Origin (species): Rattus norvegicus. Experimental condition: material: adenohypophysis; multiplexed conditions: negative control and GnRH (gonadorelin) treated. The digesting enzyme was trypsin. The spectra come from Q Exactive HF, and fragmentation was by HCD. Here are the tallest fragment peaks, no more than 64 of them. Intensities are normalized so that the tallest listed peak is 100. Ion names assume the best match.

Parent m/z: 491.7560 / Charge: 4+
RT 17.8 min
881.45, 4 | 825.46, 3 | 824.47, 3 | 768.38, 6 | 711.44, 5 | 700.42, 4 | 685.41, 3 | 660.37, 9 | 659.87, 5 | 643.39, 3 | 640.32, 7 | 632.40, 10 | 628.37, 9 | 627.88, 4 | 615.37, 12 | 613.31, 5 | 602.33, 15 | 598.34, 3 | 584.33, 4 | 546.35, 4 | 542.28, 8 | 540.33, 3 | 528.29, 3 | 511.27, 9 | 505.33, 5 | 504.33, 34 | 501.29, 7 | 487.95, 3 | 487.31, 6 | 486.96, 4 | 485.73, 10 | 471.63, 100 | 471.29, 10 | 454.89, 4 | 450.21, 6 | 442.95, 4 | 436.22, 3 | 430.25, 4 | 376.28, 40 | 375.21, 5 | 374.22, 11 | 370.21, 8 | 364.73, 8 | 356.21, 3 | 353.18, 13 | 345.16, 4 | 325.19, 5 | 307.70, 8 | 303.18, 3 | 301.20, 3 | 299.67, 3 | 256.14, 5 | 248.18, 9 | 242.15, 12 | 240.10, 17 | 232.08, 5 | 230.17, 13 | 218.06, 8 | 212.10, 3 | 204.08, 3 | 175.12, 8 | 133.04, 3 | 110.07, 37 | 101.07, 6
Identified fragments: [(101.07, "imm Q"), (110.07, "imm H"), (133.04, "imm C(cam)"), (175.12, "y(1)"), (230.17, "whole tag"), (256.14, "y(4)++"), (303.18, "y(2)"), (345.16, "int. C(+57.02)AL"), (356.21, "y(3)-H2O"), (370.21, "b(5)++"), (374.22, "y(3)"), (430.25, "b(2)"), (450.21, "b(6)++"), (454.89, "y(11)+++"), (485.73, "b(7)++"), (501.29, "b(3)"), (511.27, "y(4)"), (542.28, "b(8)++"), (584.33, "b(4)-H2O"), (602.33, "b(4)"), (613.31, "y(10)++"), (640.32, "y(5)"), (768.38, "y(6)"), (881.45, "y(7)")]
Proposed sequence: (+229.16)-EAATHC(+57.02)ALLQEHAQR
Confidence in the match: secure, 99%
Runners-up: none
Matched intensity: 33%; Bond coverage: 13 of 14; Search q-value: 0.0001; Source protein: SZT2 subunit of KICSTOR complex (Szt2, D3ZUQ8); Location: 1287-1301; Species: Rattus norvegicus; Observed mass: 1962.995 Da; Order taken from the database: E1-A2